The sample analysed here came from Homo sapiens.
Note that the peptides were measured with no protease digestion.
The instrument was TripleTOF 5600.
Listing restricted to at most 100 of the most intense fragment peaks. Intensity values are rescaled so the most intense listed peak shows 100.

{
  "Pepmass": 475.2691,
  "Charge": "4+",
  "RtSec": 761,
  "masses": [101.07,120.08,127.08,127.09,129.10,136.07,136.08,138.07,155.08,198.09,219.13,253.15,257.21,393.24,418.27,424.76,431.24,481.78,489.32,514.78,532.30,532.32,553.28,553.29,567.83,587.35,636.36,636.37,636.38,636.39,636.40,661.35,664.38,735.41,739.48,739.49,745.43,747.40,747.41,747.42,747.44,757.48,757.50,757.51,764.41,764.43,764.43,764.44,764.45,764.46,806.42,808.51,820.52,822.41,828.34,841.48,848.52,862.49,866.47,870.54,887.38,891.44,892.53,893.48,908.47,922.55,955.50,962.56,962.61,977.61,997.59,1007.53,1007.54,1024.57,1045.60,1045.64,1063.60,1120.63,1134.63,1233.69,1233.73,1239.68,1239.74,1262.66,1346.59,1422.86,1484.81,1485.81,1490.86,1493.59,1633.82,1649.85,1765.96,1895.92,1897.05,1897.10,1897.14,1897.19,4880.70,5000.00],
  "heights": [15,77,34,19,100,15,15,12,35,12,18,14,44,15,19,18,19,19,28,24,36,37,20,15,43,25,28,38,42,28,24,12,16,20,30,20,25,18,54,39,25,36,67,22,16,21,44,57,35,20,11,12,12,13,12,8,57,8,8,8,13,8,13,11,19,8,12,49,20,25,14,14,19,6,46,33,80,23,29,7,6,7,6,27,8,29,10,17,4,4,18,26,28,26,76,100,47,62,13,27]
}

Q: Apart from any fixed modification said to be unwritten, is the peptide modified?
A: The answer is no.

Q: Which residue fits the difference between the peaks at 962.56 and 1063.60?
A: The separation is 101.04, consistent with threonine (T) at residue mass 101.05.

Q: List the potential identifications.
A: HRKELALNTAQFAKSLA (prob. 0.99)

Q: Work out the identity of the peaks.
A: {"101.07": "immonium Q", "120.08": "immonium F", "418.27": "y4", "424.76": "b7++", "481.78": "b8++", "489.32": "y5", "532.30": "b9++", "567.83": "b10++", "636.37": "y6", "636.39": "a5", "664.38": "b5", "735.41": "b6", "747.41": "y7-NH3", "764.43": "y7", "820.52": "a7", "848.52": "b7", "962.56": "b8", "1045.60": "b9-H2O", "1063.60": "b9", "1134.63": "b10", "1262.66": "b11"}